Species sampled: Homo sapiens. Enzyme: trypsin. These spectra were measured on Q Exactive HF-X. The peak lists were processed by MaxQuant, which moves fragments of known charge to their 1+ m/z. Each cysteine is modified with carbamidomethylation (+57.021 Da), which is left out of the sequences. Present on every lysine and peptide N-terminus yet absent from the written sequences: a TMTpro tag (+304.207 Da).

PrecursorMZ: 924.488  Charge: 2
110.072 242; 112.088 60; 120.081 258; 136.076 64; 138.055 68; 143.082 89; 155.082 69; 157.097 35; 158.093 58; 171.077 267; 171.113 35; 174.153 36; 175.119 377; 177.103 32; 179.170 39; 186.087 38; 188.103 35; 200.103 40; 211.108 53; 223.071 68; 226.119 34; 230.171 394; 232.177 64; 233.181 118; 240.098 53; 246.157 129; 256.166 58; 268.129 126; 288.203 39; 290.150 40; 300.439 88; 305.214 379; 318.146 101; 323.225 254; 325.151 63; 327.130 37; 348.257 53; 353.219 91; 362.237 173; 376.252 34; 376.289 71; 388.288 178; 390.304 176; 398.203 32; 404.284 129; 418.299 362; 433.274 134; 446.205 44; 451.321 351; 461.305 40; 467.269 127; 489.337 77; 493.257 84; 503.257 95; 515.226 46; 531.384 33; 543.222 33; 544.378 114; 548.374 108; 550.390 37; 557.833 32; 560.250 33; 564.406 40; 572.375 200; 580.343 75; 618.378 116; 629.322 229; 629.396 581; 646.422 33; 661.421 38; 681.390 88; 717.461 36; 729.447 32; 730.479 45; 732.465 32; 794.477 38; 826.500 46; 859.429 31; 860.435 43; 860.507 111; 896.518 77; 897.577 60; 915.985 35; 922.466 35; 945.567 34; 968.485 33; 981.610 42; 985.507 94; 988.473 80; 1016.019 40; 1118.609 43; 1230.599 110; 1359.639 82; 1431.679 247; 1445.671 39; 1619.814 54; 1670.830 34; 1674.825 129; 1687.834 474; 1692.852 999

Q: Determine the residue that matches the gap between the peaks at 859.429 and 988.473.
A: Taking the difference yields 129.044, in agreement with glutamate (E), residue mass 129.043.

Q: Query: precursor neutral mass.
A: Neutral mass: 1846.961 Da; formula: (m/z − 1.00728) × 2.

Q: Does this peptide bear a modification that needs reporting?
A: Yes, it bears deamidation on Q3.

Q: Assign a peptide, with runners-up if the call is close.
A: IAQ(deam)LEEQVEQEAR (prob. 0.99)

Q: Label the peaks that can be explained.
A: 112.088: immonium R-NH3, 158.093: y1-NH3, 175.119: y1, 246.157: y2, 305.214: whole tag, 390.304: a1, 418.299: b1, 489.337: b2, 503.257: y4, 618.378: b3, 859.429: y7, 860.507: b5, 915.985: parent-NH3++, 988.473: y8, 1230.599: y10, 1359.639: y11

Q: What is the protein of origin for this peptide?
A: Myosin-11 (MYH11, P35749), residues 1823 to 1835.

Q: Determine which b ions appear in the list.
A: b1, b2, b3 and b5.

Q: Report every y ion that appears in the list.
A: y1, y2, y4, y7, y8, y10 and y11.

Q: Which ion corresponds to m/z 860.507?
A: What appears at m/z 860.507 is b5, namely the first 5 residues (IAQLE), charge 1+.